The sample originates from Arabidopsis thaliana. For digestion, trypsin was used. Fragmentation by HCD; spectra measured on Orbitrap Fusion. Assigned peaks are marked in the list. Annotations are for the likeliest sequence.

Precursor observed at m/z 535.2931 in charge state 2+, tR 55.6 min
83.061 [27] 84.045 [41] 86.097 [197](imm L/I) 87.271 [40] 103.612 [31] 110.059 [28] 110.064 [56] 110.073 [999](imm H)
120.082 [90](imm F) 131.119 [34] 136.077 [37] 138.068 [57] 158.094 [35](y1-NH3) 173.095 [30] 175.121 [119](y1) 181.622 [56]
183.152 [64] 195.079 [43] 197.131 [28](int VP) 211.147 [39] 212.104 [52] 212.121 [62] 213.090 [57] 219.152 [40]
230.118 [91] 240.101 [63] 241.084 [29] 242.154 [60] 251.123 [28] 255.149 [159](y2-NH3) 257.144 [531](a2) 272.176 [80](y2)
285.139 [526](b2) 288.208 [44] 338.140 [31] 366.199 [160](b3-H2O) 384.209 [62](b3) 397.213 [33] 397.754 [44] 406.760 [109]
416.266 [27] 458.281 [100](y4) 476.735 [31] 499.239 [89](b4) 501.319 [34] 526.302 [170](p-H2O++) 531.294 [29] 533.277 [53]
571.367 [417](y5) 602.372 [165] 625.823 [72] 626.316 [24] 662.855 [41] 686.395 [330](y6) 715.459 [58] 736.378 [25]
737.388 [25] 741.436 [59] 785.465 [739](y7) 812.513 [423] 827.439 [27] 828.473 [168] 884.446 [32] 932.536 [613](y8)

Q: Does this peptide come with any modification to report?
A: The answer is no.

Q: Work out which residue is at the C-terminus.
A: Arginine, i.e. R.

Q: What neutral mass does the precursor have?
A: 1068.572 Da, calculated as (m/z − 1.00728) × 2.

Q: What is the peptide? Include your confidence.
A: HFVDISVPR, very strong

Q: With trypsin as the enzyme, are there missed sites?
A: No, none.

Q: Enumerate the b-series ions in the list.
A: b2, b3 and b4.

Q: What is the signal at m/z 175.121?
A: The peak at m/z 175.121 is the ion y1, which here means the last residue (R), charge 1+.

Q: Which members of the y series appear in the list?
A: y1, y2, y4, y5, y6, y7 and y8.